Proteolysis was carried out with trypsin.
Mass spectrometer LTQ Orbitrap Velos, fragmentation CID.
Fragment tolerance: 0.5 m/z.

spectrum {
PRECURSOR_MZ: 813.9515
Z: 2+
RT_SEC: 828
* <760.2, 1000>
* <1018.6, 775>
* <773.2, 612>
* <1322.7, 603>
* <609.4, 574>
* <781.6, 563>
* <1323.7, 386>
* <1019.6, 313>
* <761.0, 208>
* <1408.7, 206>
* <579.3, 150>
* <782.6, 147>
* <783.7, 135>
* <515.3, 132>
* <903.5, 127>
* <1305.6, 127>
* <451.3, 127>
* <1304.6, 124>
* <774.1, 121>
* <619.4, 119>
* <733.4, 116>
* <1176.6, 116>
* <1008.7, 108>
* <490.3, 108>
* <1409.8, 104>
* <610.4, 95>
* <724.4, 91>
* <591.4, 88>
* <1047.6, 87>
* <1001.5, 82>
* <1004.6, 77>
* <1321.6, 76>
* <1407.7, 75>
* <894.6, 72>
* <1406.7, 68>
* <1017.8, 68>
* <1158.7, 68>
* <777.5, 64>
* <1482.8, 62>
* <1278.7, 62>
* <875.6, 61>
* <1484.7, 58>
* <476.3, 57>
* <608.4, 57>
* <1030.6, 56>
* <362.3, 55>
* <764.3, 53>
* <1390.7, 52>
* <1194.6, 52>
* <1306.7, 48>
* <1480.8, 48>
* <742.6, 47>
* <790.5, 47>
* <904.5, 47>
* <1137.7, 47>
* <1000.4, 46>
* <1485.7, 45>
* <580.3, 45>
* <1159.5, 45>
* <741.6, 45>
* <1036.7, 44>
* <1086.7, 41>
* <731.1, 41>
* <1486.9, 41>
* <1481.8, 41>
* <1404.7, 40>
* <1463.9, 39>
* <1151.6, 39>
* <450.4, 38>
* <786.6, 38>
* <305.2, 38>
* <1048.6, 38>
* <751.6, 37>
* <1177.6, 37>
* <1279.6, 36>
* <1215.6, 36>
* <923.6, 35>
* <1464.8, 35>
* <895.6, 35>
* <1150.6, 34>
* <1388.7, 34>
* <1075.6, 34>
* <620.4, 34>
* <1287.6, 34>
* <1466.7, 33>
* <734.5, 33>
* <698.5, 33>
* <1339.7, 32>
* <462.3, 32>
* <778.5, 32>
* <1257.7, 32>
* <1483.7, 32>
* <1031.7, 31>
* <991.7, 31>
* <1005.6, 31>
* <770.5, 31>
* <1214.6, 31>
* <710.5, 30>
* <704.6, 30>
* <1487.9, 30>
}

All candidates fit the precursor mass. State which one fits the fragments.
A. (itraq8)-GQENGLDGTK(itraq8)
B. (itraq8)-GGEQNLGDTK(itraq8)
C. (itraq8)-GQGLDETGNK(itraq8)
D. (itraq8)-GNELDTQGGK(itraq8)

A, (itraq8)-GQENGLDGTK(itraq8).

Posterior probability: 0.90
Peaks accounted for: 362.3: b1; 451.3: y1; 462.3: a2; 490.3: b2; 591.4: a3 or y3-H2O; 609.4: y3; 610.4: y3 isotope; 619.4: b3; 620.4: b3 isotope; 724.4: y4; 733.4: b4; 734.5: b4 isotope; 790.5: b5; 894.6: y6; 895.6: y6 isotope; 903.5: b6; 904.5: b6 isotope; 1000.4: b7-H2O; 1001.5: b7-NH3; 1008.7: y7; 1018.6: b7; 1019.6: b7 isotope; 1047.6: a8; 1075.6: b8; 1137.7: y8; 1158.7: b9-H2O; 1176.6: b9; 1177.6: b9 isotope